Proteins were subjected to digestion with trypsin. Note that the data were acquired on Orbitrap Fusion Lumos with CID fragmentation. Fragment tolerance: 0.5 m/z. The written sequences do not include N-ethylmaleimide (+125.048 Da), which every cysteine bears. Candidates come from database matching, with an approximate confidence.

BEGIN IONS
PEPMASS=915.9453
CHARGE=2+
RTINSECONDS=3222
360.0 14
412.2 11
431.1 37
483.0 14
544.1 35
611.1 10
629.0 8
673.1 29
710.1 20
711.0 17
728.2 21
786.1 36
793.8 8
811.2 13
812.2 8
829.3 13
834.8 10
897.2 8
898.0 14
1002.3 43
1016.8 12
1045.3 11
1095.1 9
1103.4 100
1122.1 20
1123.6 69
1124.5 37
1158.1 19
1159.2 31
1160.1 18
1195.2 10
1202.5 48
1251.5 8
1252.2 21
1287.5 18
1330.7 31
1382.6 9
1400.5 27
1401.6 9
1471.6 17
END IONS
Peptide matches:
1) EANDAQVTSELEIANAR (0.99)
Calculated mass: 1829.8755 Da
Mass error: +0.3 ppm
Matched intensity: 63%
Backbone bonds with an ion: 9 of 16
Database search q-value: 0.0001
Observed mass: 1829.876 Da
Stretches of unproven order: E1-A5, S9-E10, N15-R17
Annotation:
  360.0 y3
  431.1 y4
  483.0 b5-H2O
  544.1 y5
  611.1 b6-H2O
  629.0 b6
  673.1 y6
  710.1 b7-H2O
  728.2 b7
  786.1 y7
  811.2 b8-H2O
  829.3 b8
  897.2 y8-H2O
  1002.3 y9
  1045.3 b10
  1103.4 y10
  1202.5 y11
  1287.5 b12
  1330.7 y12
  1382.6 b13-H2O
  1400.5 b13
  1471.6 b14